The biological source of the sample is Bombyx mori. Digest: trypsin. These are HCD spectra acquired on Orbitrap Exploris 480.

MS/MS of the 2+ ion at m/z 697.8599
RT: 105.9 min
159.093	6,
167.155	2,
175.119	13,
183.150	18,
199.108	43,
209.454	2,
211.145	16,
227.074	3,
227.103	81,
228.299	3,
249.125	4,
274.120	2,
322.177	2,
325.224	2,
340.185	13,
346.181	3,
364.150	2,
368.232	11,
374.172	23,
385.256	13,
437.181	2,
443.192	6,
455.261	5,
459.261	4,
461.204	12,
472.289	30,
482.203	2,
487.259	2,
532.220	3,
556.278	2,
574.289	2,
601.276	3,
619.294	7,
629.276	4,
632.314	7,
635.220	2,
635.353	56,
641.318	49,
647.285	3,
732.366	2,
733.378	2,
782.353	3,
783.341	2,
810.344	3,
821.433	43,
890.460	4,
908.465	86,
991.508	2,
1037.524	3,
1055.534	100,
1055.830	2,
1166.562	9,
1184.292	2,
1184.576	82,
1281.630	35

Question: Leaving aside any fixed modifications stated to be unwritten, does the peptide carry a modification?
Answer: No, nothing to report.

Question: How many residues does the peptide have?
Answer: Length: 11 residues.

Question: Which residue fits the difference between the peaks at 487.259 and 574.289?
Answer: It works out to 87.030, which fits serine (S) (residue mass 87.032).

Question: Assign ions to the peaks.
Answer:
ion	m/z
y8	1055.534
y7	908.465
y9	1184.576
internal PE	227.103
y5	635.353
y10++	641.318
y6	821.433
internal PE-CO	199.108
y10	1281.630
y4	472.289
internal PEF	374.172
a2	183.150
b2	211.145
y3	385.256
y1	175.119
b3	340.185
internal PEFS	461.204
y3-NH3	368.232
y9-H2O	1166.562
y10-H2O++	632.314
imm W	159.093
y4-NH3	455.261
a4	459.261
y7-H2O	890.460
y8-H2O	1037.524
internal PEFSWY	810.344
internal PEFSW	647.285
b5	574.289
b4	487.259
internal SW	274.120
b3-H2O	322.177
b5-H2O	556.278
internal SWY	437.181
internal EFS	364.150

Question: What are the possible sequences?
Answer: IPEFSWYSPLR
Confidence: very high

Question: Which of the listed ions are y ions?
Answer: y1, y3, y4, y5, y6, y7, y8, y9 and y10.

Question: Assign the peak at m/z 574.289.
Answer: At m/z 574.289 the ion is b5, which denotes the first 5 residues (IPEFS), charge 1+.

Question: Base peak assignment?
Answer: For m/z 1055.534, the assignment is y8: the last 8 residues (FSWYSPLR), charge 1+.

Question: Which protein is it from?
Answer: Arylphorin (100862800, G9I6Y1), residues 285 to 295; it is shared, with other genes numbering 1.